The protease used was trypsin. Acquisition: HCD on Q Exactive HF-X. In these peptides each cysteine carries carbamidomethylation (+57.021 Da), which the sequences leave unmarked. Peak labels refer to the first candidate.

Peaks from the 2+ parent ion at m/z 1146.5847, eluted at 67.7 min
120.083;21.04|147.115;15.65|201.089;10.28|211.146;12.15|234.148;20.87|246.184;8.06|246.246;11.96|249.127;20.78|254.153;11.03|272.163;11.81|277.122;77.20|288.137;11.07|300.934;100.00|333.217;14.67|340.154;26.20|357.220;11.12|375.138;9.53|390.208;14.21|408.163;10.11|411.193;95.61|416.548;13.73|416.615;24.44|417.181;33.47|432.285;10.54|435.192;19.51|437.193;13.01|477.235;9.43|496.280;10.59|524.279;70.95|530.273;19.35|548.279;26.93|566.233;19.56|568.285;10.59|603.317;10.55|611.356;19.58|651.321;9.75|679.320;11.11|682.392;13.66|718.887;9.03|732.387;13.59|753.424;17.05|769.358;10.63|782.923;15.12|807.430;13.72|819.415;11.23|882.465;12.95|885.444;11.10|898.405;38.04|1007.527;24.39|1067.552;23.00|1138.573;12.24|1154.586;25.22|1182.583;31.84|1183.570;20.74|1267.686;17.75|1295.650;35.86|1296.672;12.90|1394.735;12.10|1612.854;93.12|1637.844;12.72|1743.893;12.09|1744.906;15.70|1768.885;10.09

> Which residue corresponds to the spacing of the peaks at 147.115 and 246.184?
With a residue mass of 99.068, valine (V) matches the gap of 99.069.

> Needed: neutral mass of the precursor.
The calculation (m/z − 1.00728) × 2 returns 2291.155 Da.

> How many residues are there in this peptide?
Length: 21 residues.

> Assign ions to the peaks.
147.12	y_1 +K
246.18	y_2 +V
611.36	y_5 +HVE
682.39	y_6 +A
753.42	y_7 +A
882.47	y_8 +E
1067.55	y_10 +NA
1182.58	y_11 +D
1295.65	y_12 +I
1394.74	y_13 +V
1637.84	y_15 +NE
819.42	y_15^2+
1768.89	y_16 +M
340.15	b_3 +(pyro)-QVE
411.19	b_4 +A
524.28	b_5 +I
769.36	b_7 +MN
898.41	b_8 +E
357.22	y_3-H2O
496.28	a_5
375.14	internal-MNE

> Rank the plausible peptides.
(pyro)-QVEAIMNEVIDNAEAAHVEVK
Certainty: 90%